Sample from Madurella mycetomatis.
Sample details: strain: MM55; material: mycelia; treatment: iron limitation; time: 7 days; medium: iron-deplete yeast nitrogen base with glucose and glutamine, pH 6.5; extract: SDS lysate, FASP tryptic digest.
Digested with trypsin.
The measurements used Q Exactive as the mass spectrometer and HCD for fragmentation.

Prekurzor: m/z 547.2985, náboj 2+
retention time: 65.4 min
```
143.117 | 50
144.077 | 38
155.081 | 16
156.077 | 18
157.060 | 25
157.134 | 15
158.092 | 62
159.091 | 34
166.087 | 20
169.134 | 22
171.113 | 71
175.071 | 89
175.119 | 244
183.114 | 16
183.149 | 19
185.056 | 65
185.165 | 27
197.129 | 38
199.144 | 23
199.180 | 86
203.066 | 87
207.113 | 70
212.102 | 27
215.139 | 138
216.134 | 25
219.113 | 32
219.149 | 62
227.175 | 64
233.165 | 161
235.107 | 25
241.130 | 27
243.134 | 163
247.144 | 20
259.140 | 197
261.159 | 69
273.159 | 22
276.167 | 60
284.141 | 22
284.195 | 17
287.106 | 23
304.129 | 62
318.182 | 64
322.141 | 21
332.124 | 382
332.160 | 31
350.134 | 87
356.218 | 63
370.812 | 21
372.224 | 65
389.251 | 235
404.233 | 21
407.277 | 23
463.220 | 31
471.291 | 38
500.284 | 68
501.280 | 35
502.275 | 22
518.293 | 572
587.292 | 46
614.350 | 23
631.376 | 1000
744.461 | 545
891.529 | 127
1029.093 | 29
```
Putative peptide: DSFLIEITR, firm, 99%
Modifications: none | Molecular formula: C49H80N12O16 | Explained intensity: 82% | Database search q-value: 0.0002 | Source protein: 6-phosphogluconate dehydrogenase, decarboxylating (MMYC01_202866, A0A175W9A6) | Organism: Madurella mycetomatis | Precursor neutral mass: 1092.582 Da | Termini: one end was not made by the enzyme | Residues whose order the peaks leave open: D1-S2
Annotation: y5 631.376 | y4 518.293 | y6 744.461 | b3-H2O 332.124 | y1 175.119 | y3 389.251 | y2-NH3 259.140 | internal IE 243.134 | internal FL-CO 233.165 | internal IT 215.139 | y7 891.529 | a2 175.071 | b2 203.066 | b3 350.134 | internal LI-CO 199.180 | internal SF-CO 207.113 | internal FL 261.159 | y4-H2O 500.284 | b2-H2O 185.056 | y3-NH3 372.224 | internal LI 227.175 | internal LIE 356.218 | y1-NH3 158.092 | y2 276.167 | internal IT-H2O 197.129 | b4 463.220 | internal SF 235.107 | y5-NH3 614.350 | a3 322.141